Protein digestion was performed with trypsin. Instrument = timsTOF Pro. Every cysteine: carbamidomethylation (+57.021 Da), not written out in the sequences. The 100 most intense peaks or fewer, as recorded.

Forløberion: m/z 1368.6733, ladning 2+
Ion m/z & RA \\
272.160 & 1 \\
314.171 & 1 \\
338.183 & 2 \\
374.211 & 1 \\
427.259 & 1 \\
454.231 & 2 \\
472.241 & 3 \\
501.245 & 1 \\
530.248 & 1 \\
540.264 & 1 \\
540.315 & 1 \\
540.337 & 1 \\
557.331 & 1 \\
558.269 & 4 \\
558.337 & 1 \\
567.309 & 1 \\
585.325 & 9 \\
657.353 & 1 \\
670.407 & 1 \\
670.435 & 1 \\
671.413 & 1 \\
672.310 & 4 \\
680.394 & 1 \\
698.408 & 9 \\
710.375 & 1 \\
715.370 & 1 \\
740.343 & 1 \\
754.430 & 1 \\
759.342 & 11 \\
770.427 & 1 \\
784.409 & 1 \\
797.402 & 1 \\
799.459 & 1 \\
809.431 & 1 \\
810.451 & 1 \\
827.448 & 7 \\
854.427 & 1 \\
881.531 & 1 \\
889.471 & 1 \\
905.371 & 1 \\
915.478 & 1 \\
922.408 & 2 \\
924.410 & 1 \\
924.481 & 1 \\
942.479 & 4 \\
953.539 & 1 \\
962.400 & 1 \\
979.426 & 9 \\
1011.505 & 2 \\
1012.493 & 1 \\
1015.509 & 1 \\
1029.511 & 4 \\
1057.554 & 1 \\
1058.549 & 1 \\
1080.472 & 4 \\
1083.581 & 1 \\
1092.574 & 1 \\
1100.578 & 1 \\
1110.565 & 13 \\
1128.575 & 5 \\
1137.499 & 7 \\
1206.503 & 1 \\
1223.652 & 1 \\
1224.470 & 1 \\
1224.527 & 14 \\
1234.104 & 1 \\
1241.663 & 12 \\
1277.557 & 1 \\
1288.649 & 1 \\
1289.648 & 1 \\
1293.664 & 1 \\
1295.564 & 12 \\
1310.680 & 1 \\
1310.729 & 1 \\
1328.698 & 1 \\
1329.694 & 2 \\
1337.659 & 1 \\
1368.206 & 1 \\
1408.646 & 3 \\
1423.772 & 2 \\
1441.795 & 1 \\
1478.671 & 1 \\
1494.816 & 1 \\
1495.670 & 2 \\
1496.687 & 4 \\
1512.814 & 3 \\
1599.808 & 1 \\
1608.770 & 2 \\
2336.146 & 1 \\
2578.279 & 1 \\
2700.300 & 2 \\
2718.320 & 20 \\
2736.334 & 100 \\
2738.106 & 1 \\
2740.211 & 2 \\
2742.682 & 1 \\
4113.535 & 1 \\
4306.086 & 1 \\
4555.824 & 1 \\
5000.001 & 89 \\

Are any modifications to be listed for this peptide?
No reportable modification.

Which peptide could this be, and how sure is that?
SALEALLEDSVISLASGTGYSNGYYR (very strong, 99%)

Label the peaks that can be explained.
- y(2), 338.183
- y(3), 501.245
- y(4), 558.269
- y(5), 672.310
- y(6), 759.342
- y(7), 922.408
- y(8), 979.426
- y(9), 1080.472
- y(10), 1137.499
- y(11), 1224.527
- y(12), 1295.564
- y(13), 1408.646
- y(14), 1495.670
- y(15), 1608.770
- y(16)(2+), 854.427
- y(22), 2336.146
- y(24), 2578.279
- b(3), 272.160
- b(5), 472.241
- b(6), 585.325
- b(7), 698.408
- b(8), 827.448
- b(9), 942.479
- b(10), 1029.511
- b(11), 1128.575
- b(12), 1241.663
- b(13), 1328.698
- b(14), 1441.795
- b(15), 1512.814
- y(7)-17, 905.371
- y(8)-17, 962.400
- y(12)-18, 1277.557
- y(14)-17, 1478.671
- b(5)-18, 454.231
- b(6)-18, 567.309
- b(7)-18, 680.394
- b(8)-18, 809.431
- b(10)-18, 1011.505
- b(11)-18, 1110.565
- b(12)-18, 1223.652
- b(13)-18, 1310.680
- b(14)-18, 1423.772
- b(15)-18, 1494.816
- a(6), 557.331
- a(8), 799.459
- a(11), 1100.578
- precursor, 2736.334
- internal ALE, 314.171

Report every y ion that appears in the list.
y2, y3, y4, y5, y6, y7, y8, y9, y10, y11, y12, y13, y14, y15, y16, y22 and y24.